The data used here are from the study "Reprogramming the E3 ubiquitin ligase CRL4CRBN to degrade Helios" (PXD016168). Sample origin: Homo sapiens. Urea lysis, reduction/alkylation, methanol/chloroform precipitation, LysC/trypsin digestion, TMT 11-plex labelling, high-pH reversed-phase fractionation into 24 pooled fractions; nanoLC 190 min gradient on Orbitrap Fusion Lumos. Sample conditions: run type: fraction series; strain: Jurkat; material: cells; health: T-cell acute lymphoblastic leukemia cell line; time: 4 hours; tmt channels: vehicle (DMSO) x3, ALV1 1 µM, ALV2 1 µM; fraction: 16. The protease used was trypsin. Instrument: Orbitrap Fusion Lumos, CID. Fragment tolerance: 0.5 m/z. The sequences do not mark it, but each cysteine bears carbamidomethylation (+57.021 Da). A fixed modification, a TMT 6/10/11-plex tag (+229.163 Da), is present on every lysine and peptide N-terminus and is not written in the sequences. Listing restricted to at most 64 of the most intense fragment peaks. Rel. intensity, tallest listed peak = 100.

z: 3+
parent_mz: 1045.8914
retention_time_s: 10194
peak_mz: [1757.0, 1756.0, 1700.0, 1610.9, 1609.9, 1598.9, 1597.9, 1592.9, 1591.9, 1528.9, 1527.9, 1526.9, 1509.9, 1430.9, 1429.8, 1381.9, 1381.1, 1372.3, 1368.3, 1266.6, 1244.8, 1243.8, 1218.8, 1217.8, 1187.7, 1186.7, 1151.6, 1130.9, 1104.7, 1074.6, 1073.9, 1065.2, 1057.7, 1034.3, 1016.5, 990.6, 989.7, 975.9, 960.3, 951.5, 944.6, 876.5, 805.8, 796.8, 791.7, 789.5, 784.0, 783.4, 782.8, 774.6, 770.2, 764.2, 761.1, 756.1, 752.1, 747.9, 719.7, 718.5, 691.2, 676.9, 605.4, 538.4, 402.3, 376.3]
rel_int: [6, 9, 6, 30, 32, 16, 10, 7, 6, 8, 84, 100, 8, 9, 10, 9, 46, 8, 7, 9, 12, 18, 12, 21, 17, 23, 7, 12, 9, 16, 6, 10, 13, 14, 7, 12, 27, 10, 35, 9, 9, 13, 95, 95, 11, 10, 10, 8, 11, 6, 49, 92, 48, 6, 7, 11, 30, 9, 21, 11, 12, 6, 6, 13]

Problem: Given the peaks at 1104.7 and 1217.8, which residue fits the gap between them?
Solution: A residue mass of 113.1, that of leucine or isoleucine (L/I), matches the observed gap of 113.1.

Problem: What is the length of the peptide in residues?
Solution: Number of residues: 26.

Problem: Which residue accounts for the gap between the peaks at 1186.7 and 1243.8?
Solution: The two peaks differ by 57.1; this matches glycine (G), residue mass 57.0.

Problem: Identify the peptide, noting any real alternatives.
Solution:
  GDLQSTLLEGHGTAPPDLDLSAINDK - almost certain

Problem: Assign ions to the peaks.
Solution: 376.3 [y1], 402.3 [b2], 605.4 [y3], 691.2 [b11++], 718.5 [y4], 719.7 [b12++], 761.1 [b13-H2O++], 764.2 [y12++], 770.2 [b13++], 789.5 [y5], 805.8 [b14++], 876.5 [y6], 944.6 [b7], 960.3 [b17++], 975.9 [y17++], 989.7 [y7], 990.6 [y7 iso1], 1016.5 [b18++], 1057.7 [b8], 1065.2 [b19-H2O++], 1104.7 [y8], 1130.9 [b20++], 1186.7 [b9], 1187.7 [b9 iso1], 1217.8 [y9], 1218.8 [y9 iso1], 1243.8 [b10], 1244.8 [b10 iso1], 1266.6 [b23++], 1381.1 [b25++], 1429.8 [y11], 1430.9 [y11 iso1], 1509.9 [y12-NH3], 1526.9 [y12], 1527.9 [y12 iso1], 1591.9 [b14-H2O], 1592.9 [b14-NH3], 1597.9 [y13], 1609.9 [b14], 1610.9 [b14 iso1], 1756.0 [y15], 1757.0 [y15 iso1]

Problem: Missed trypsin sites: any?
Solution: None present.

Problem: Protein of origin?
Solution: HAUS augmin-like complex subunit 8 (HAUS8, Q9BT25), residues 85 to 110.

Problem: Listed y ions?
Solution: y1, y3, y4, y5, y6, y7, y8, y9, y11, y12, y13, y15 and y17.

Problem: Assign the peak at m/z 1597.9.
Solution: The ion y13 accounts for m/z 1597.9: the last 13 residues (APPDLDLSAINDK), charge 1+.